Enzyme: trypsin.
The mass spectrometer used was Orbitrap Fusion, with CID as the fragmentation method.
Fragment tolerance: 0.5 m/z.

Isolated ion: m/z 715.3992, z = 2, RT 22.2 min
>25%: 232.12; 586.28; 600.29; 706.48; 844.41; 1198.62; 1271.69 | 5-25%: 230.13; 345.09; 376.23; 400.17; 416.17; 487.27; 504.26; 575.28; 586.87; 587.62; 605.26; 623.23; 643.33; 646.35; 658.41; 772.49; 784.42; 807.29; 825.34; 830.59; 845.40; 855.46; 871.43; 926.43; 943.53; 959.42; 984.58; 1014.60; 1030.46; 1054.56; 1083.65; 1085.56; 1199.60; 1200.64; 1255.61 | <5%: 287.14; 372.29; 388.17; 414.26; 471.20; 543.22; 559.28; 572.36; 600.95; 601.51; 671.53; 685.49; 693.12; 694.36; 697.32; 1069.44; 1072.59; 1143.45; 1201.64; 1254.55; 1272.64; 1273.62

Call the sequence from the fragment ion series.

For precursor m/z 715.3992 and charge 2+: neutral mass 1428.784 Da.

The y series is read from the C-terminus and starts from water plus a proton (19.018):
y2 232.12: +213.10 = a gap (could be G + R, or N + V, in either order)
y(n) 559.28: +327.16 = unidentified residues
y(n) 658.41: +99.13 = V
y(n) 844.41: +186.00 = a gap (could be W, or A + D, or E + G, or S + V, in either order)
y(n) 959.42: +115.01 = D
y(n) 1030.46: +71.04 = A
From the last y ion to the whole peptide (MH+): 399.33 = a gap (could be A + V, or G + L/I, after taking off the terminal +229.16, in either order)

The b ions, taken from the N-terminus, build up from a proton (1.007):
b1 287.14: +286.13 = G with the terminal +229.16
b2 400.17: +113.03 = L/I
b(n) 586.28: +186.11 = a gap (could be W, or A + D, or E + G, or S + V, in either order)
b(n) 643.33: +57.05 = G
b(n) 772.49: +129.16 = E
b(n) 871.43: +98.94 = V
b(n) 984.58: +113.15 = L/I
b(n) 1083.65: +99.07 = V
b(n) 1198.62: +114.97 = D
b(n) 1255.61: +56.99 = G
From the last b ion to the whole peptide (MH+ - H2O): 156.17 = R

[TMT6plex]-GLADGEVLVDGR is the matched peptide, and its calculated mass is 1428.778 Da. Note that the steps do not separate L from I.

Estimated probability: 0.99
Assigned peaks:
- 232.12: y2
- 559.28: y5
- 658.41: y6
- 844.41: y8
- 959.42: y9
- 1030.46: y10
- 572.36: y11²⁺
- 287.14: b1
- 400.17: b2
- 586.28: b4
- 643.33: b5
- 772.49: b6
- 871.43: b7
- 984.58: b8
- 1083.65: b9
- 1198.62: b10
- 1255.61: b11
- 372.29: a2
- 706.48: parent-H2O²⁺
- 845.40: y8 M+1
- 1199.60: b10 M+1